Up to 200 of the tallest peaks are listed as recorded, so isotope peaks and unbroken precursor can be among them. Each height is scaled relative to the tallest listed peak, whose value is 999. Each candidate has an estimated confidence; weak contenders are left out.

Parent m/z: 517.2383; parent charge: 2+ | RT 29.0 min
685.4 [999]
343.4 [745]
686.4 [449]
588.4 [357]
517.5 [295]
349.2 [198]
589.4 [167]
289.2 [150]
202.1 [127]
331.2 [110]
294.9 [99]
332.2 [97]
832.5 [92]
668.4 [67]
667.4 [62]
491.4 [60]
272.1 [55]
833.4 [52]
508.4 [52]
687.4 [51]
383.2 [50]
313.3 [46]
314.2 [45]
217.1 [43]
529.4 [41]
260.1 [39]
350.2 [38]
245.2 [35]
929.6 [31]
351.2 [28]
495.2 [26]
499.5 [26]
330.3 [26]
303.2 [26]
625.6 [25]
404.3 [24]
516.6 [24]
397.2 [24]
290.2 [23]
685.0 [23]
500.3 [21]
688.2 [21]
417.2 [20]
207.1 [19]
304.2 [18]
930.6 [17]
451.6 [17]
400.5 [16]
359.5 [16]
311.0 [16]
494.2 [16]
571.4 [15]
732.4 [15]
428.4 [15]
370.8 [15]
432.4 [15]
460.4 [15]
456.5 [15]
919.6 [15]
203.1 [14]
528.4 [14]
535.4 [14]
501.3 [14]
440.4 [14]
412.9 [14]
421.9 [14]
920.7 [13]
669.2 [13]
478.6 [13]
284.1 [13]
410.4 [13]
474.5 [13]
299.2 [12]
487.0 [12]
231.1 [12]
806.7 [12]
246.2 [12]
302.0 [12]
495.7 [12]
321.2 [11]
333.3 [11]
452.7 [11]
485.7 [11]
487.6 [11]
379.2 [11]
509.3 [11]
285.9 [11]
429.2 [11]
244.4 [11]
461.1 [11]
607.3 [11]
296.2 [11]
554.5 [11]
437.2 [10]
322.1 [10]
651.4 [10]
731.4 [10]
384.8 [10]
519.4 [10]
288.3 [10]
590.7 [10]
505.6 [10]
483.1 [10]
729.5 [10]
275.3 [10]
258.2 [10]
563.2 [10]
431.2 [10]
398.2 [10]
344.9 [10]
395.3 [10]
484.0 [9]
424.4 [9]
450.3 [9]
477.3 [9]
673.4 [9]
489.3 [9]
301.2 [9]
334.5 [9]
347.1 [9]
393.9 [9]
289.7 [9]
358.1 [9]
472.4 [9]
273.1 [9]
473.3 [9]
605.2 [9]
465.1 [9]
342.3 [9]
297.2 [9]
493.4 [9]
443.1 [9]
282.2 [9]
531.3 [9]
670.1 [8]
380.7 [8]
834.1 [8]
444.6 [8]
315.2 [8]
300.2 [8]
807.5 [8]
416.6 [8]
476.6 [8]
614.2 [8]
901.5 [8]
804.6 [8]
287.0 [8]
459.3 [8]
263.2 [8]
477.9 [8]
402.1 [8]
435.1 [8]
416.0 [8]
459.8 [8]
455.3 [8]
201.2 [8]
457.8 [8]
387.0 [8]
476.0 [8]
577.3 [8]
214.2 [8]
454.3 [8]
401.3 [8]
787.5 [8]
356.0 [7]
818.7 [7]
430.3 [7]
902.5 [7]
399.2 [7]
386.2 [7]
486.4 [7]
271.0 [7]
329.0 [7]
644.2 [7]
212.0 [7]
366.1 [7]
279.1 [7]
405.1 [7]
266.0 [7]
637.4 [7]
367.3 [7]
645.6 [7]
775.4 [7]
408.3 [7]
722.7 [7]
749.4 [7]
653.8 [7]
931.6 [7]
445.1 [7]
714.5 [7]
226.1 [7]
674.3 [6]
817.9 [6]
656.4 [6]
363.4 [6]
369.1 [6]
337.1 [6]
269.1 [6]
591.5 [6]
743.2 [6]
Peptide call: NSFPPSDGGR
ID confidence: near certain, 99%
Not ruled out: n/a
Precursor error: -0.4 ppm
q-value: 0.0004
Measured neutral mass: 1032.462 Da
Stretches of unproven order: N1-S2, G8-R10
Identified fragments: 289.2 is y3+, 404.3 is y4+, 491.4 is y5+, 588.4 is y6+, 294.9 is y6++, 685.4 is y7+, 343.4 is y7++, 832.5 is y8+, 202.1 is b2+, 349.2 is b3+, 272.1 is y3-NH3+, 667.4 is y7-H2O+, 668.4 is y7-NH3+, 331.2 is b3-H2O+, 508.4 is precursor-H2O++, 350.2 is b3+ iso1, 589.4 is y6+ iso1, 669.2 is y7-NH3+ iso1, 686.4 is y7+ iso1, 833.4 is y8+ iso1

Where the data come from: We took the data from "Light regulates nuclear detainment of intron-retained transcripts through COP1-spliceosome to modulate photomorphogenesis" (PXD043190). The specimen is from Arabidopsis thaliana. Sample details: genotype: DCS4 overexpression (Flag tag); treatment: immunoprecipitation bait DCS4 (Flag tag). Digestion enzyme: trypsin. Measured on Orbitrap Fusion (HCD). Fragment tolerance: 0.5 m/z.